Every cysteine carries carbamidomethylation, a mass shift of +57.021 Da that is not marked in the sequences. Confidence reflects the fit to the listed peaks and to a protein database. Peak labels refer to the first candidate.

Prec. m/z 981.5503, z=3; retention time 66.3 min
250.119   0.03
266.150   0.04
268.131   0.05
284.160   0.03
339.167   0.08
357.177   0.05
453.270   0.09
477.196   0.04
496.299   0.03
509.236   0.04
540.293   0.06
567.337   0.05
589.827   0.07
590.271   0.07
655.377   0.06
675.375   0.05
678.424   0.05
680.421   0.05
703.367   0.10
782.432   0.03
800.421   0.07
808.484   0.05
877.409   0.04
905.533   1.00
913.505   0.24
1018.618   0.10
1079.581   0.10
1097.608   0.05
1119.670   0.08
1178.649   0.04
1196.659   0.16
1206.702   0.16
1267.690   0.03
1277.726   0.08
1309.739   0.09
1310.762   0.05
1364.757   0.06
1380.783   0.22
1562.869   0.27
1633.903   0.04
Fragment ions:
int PSV-H2O: 266.150
int PSV: 284.160
int APTS: 357.177
y9^2+: 453.270
int PYTD: 477.196
y4: 496.299
y5: 567.337
a6: 675.375
y6: 680.421
b6: 703.367
b7: 800.421
y8: 808.484
y9: 905.533
b8: 913.505
y10: 1018.618
b10-H2O: 1079.581
y11: 1119.670
b11-H2O: 1178.649
b11: 1196.659
y12: 1206.702
y13: 1277.726
b12: 1309.739
y14: 1364.757
b13: 1380.783
y16: 1562.869
y17: 1633.903
Candidates:
  IPYTDLPLPSVIAPTSASTLPGAIAALHR [almost certain]
Modifications: none; Precursor mass error: +0.5 ppm; Intensity explained: 82%; Protein: Deacetylase sirtuin-type domain-containing protein (FUG_LOCUS407406, A0A2H3HLQ2); Protein's organism: Gibberella zeae; Residues whose order the peaks leave open: I1-L6, P9-V11, P14-T15, G22-A23, A26-R29

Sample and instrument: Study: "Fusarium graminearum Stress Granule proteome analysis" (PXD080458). The sample originates from Fusarium graminearum. The sample: extract: stress granule-enriched fraction. The proteins underwent trypsin digestion. The instrument used was Q Exactive.